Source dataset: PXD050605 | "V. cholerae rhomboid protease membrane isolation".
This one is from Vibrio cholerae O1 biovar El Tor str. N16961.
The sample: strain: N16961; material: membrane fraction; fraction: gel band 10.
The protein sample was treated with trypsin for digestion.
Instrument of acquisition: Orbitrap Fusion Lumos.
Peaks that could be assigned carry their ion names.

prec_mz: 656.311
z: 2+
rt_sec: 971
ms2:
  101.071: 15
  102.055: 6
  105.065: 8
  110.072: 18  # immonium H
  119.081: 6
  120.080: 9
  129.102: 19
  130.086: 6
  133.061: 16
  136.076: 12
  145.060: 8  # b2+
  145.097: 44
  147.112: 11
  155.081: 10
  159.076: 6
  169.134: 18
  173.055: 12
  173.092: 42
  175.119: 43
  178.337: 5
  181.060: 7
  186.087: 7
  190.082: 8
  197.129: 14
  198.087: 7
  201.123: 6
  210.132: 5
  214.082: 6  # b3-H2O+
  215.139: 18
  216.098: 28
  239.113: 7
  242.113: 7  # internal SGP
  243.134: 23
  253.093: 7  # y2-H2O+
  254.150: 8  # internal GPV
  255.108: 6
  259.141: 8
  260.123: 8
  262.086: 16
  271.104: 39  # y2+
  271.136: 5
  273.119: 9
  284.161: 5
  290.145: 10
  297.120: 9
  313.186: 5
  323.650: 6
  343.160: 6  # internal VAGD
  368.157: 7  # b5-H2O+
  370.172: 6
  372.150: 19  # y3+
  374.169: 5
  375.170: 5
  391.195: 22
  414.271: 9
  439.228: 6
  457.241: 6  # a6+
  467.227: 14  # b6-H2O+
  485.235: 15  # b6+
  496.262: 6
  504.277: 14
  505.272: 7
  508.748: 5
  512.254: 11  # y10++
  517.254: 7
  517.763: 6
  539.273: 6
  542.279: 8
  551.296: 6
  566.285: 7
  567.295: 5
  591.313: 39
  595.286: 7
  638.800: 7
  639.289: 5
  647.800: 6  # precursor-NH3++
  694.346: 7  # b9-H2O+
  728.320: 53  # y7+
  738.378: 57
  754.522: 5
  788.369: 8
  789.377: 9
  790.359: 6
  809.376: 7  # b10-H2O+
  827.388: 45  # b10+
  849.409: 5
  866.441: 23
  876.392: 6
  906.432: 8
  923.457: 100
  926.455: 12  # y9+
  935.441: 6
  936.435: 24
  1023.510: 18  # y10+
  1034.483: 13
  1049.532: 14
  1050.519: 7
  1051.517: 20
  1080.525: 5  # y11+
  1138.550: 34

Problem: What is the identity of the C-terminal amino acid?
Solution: It is aspartate (D).

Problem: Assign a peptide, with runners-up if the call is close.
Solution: SGSGPVVAGDITHD
ID confidence: 99%